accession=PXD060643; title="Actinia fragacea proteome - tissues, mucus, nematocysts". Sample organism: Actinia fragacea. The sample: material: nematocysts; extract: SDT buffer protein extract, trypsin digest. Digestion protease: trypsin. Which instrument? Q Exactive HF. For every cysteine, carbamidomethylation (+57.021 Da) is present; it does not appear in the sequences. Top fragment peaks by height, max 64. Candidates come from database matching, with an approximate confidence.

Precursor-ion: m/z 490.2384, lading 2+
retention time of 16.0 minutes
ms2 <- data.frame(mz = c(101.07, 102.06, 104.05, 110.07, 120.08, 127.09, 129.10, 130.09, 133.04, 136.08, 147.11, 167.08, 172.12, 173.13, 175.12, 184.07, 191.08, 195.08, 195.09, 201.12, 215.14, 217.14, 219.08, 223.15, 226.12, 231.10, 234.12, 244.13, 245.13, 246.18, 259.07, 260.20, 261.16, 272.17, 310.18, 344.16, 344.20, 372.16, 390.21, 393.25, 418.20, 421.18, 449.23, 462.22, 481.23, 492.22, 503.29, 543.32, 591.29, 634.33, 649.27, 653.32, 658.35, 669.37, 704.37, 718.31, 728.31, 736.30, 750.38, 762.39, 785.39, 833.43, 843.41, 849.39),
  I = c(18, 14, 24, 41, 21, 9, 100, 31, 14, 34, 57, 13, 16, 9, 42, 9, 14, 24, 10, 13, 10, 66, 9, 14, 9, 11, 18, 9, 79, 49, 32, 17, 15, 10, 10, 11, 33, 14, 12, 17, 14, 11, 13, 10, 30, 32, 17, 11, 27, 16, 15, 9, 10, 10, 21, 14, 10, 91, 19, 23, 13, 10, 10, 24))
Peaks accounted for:
a1 101.07
immonium M 104.05
y1-H2O 129.10
y1-NH3 130.09
immonium C(cam) 133.04
y1 147.11
y2-NH3 244.13
b2-NH3 259.07
y2 261.16
b3-NH3 372.16
y3 421.18
p-H2O^2+ 481.23
y4 492.22
y5 591.29
y6 704.37
Candidate: QM[Oxidation]IVACNK
Chance of being right: 99%
Modifications: oxidation on M2
Calculated mass: 978.4627 Da
Share of listed intensity explained: 31%
Bond coverage: 6 of 7
From protein: Elongation factor 1-alpha (LOC116294151, A0A6P8HMH9)